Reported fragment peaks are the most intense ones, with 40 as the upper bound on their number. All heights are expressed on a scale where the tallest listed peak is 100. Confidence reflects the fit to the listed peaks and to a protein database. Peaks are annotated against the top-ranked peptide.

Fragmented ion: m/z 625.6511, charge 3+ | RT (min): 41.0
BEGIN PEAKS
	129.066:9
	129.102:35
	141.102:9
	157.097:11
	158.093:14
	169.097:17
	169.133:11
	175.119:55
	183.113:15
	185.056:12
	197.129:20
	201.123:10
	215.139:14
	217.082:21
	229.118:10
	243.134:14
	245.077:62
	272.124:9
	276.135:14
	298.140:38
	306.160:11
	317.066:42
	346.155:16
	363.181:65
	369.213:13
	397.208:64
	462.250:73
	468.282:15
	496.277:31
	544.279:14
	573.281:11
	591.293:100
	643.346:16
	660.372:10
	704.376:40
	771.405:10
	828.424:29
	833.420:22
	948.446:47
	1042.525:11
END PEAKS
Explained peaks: 175.12: y1 +R; 306.16: y2 +M; 363.18: y3 +G; 462.25: y4 +V; 591.29: y5 +E; 704.38: y6 +I; 833.42: y7 +E; 948.45: y8 +D; 197.13: b2 +VP; 397.21: b4 +AE; 496.28: b5 +V; 643.35: b6 +F; 771.41: b7 +Q; 828.42: b8 +G; 1042.53: b10 +VD; 158.09: y1-NH3; 346.16: y3-NH3; 573.28: y5-H2O; 169.13: a2; 369.21: a4; 468.28: a5; 129.10: internal GV-CO; 141.10: internal PA-CO; 157.10: internal GV; 169.10: internal PA; 201.12: internal EV-CO; 215.14: internal EI-CO; 217.08: internal DE-CO; 229.12: internal EV; 243.13: internal EI; 245.08: internal DE; 272.12: internal GVD; 276.14: internal FQ; 298.14: internal PAE; 544.28: internal PAEVF
Peptide matches: {"VPAEVFQGVDEIEVGMR": 0.99}
Elemental formula: C82H131N21O27S
Calculated monoisotopic mass: 1873.9244 Da
Precursor mass error: +3.8 ppm
Intensity explained: 92%
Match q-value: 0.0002
Precursor neutral mass: 1873.931 Da
Order not shown by the fragments: V1-P2, A3-E4

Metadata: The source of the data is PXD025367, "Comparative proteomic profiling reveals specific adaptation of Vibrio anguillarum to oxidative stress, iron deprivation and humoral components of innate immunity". The sample was sourced from Vibrio anguillarum. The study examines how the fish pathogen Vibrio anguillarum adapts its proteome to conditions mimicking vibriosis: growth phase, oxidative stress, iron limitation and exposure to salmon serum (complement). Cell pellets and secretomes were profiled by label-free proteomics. The digesting enzyme was trypsin. Spectra from Q Exactive, fragmentation method HCD.